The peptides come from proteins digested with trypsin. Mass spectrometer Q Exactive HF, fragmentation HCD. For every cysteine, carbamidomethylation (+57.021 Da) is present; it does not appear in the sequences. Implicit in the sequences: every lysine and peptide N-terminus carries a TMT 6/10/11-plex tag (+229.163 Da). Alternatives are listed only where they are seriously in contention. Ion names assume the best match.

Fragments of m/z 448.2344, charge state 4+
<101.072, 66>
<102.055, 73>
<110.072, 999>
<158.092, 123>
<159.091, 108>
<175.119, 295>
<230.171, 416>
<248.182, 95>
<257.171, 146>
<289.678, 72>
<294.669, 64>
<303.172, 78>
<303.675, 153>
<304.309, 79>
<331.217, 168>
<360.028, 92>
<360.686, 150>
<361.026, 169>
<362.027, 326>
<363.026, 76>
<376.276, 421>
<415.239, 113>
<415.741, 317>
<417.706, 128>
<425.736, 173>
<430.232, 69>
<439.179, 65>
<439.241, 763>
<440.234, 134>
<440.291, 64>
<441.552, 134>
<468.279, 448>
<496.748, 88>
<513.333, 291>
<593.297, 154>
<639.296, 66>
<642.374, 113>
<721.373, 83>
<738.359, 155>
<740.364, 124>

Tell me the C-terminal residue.
The residue is lysine (K).

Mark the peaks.
imm(H)	110.07
b2	468.28
y1	376.28
cleaved tag	230.17
y2	513.33
b1	331.22
y7^2	593.30
b4^2	360.69
y2^2	257.17
y8^3	441.55
b5^2	417.71
y3	642.37
imm(W)	159.09
b3^2	303.17
imm(E)	102.06
b8^2	639.30
imm(Q)	101.07

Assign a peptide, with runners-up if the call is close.
THHDNWQEHK (prob. 0.99)

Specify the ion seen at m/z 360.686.
Assignment for m/z 360.686: b4^2, i.e. the first 4 residues (THHD), charge 2+.

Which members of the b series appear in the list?
b1, b2, b3, b4, b5 and b8.

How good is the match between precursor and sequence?
+1.3 ppm, based on a calculated m/z of 448.2338.

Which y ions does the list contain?
y1, y2, y3, y7 and y8.